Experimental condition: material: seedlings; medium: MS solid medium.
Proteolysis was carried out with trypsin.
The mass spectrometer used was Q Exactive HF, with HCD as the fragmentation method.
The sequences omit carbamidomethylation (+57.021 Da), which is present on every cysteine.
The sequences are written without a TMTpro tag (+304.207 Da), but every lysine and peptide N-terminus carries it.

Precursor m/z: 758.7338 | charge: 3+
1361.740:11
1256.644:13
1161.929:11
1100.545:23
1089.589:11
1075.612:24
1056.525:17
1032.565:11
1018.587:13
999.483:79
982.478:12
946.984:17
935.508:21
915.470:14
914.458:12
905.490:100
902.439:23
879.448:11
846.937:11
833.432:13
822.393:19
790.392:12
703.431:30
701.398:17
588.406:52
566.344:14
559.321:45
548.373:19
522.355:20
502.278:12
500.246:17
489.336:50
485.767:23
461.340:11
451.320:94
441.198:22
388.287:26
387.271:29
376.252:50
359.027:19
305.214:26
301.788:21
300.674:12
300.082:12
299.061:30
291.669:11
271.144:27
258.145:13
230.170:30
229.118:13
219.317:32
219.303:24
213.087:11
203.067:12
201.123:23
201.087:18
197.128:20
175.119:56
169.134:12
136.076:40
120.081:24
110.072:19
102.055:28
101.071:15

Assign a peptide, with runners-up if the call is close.
AIVN[Deamidated]SDLGVTPNNDGDVIR [0.99]

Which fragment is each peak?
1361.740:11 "?"
1256.644:13 "?"
1161.929:11 "?"
1100.545:23 "y10"
1089.589:11 "?"
1075.612:24 "?"
1056.525:17 "?"
1032.565:11 "?"
1018.587:13 "b7"
999.483:79 "y9"
982.478:12 "?"
946.984:17 "?"
935.508:21 "?"
915.470:14 "?"
914.458:12 "?"
905.490:100 "b6"
902.439:23 "y8"
879.448:11 "?"
846.937:11 "?"
833.432:13 "?"
822.393:19 "?"
790.392:12 "?"
703.431:30 "b4"
701.398:17 "?"
588.406:52 "b3"
566.344:14 "?"
559.321:45 "y5"
548.373:19 "?"
522.355:20 "?"
502.278:12 "?"
500.246:17 "y9^2+"
489.336:50 "b2"
485.767:23 "?"
461.340:11 "a2"
451.320:94 "?"
441.198:22 "?"
388.287:26 "?"
387.271:29 "y3"
376.252:50 "b1"
359.027:19 "?"
305.214:26 "cleaved tag"
301.788:21 "?"
300.674:12 "?"
300.082:12 "?"
299.061:30 "?"
291.669:11 "?"
271.144:27 "?"
258.145:13 "int GVT"
230.170:30 "?"
229.118:13 "int DL"
219.317:32 "?"
219.303:24 "?"
213.087:11 "?"
203.067:12 "int N[Deamidated]S"
201.123:23 "int VT"
201.087:18 "?"
197.128:20 "?"
175.119:56 "y1"
169.134:12 "?"
136.076:40 "?"
120.081:24 "?"
110.072:19 "?"
102.055:28 "?"
101.071:15 "?"